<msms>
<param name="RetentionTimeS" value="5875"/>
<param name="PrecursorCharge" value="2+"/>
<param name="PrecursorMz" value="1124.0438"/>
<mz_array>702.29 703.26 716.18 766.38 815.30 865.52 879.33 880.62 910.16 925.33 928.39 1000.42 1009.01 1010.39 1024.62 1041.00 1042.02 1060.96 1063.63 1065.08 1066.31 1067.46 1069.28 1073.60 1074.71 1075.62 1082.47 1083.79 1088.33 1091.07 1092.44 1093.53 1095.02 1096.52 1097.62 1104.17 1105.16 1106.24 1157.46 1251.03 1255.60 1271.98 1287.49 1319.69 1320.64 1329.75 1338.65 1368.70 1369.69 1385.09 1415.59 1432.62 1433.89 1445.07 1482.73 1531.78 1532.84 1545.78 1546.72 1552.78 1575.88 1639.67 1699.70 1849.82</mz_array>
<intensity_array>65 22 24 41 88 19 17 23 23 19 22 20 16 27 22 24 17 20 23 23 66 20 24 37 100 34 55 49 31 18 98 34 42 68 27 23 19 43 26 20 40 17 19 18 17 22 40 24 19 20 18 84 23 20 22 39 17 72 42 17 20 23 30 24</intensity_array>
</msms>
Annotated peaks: 702.29 = y6; 815.30 = y7 +L; 928.39 = y8 +I; 1255.60 = y11 +NNV; 1368.70 = y12 +L; 1531.78 = y13 +Y; 716.18 = b6; 879.33 = b7 +Y; 1319.69 = b11; 1432.62 = b12 +I; 1545.78 = b13 +L; 1415.59 = b12-NH3; 703.26 = y6 13C; 1320.64 = b11 13C; 1369.69 = y12 13C; 1532.84 = y13 13C; 1546.72 = b13 13C
Peptide candidates: {"DEMQLVYLNNVILPDEVDQ": "90%"}
Precursor error: -2.1 ppm; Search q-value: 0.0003; Measured neutral mass: 2246.073 Da; Order not fixed by the main ion series: D1-V6, N9-V11, P14-Q19

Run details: The digesting enzyme was trypsin. Which fragmentation method? CID. Fragment masses are of low resolution, good to about 0.5 m/z.